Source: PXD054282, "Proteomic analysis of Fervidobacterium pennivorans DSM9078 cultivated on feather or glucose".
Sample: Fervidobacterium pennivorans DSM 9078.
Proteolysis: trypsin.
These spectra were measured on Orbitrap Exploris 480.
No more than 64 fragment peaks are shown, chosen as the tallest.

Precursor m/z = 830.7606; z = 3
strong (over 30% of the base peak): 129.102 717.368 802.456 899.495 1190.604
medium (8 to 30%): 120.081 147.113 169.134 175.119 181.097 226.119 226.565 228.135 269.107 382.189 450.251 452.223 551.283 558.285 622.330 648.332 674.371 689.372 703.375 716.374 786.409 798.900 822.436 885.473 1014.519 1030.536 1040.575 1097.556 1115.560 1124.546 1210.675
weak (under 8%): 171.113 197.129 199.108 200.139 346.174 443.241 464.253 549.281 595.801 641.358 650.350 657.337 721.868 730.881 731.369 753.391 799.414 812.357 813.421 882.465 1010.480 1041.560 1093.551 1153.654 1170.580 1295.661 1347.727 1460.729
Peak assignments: y1 +K = 147.11, y7 = 703.38, y9 +PV = 899.50, y9(2+) = 450.25, y10 +M = 1030.54, b2 +MH = 269.11, b3 +L = 382.19, b7 = 786.41, b8 +V = 885.47, b8(2+) = 443.24, b9 +E = 1014.52, b10 +T = 1115.56, b10(2+) = 558.29, b12(2+) +PT = 657.34, b13 +F = 1460.73, b13(2+) = 730.88, y1-18 = 129.10, y9-17 = 882.47, b10-18 = 1097.56, b10-18(2+) = 549.28, b12-18 = 1295.66, b12-18(2+) = 648.33, b13-18(2+) = 721.87, PV-28 internal = 169.13, GI internal = 171.11, TP-18 internal = 181.10, PV internal = 197.13, TP internal = 199.11, PTF internal = 346.17, F immonium = 120.08
Best match: MHLPHGIVETPTFMPVGTNANVK - confident
Modified residues: none | Precursor mass error: +1.6 ppm | Intensity explained: 49% | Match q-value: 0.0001 | Observed mass: 2489.260 Da